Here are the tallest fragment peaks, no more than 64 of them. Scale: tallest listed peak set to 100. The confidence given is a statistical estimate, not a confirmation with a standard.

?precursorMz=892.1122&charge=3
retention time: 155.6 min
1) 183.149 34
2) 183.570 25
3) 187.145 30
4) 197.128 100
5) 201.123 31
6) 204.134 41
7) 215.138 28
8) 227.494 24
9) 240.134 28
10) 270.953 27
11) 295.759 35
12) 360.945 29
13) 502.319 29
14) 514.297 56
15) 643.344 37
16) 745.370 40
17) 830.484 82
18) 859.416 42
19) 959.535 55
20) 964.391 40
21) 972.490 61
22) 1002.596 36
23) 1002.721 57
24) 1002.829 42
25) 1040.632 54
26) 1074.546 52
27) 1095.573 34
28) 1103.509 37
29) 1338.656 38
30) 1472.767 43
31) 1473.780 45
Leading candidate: YGNSPEATGLIEAGAATVITDEPELR
Confidence in the match: toss-up
Competing matches: none in contention
Measured neutral mass: 2673.315 Da
Peaks accounted for: y(4) = 514.30, y(5) = 643.34, y(7) = 859.42, y(8) = 972.49

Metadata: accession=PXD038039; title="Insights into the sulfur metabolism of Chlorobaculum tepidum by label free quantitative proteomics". The origin of the sample is Chlorobaculum tepidum TLS. Conditions of this sample: material: whole cell lysate; time: 20 hours post incubation. Proteins were subjected to digestion with trypsin. The technique used to fragment the peptides was HCD.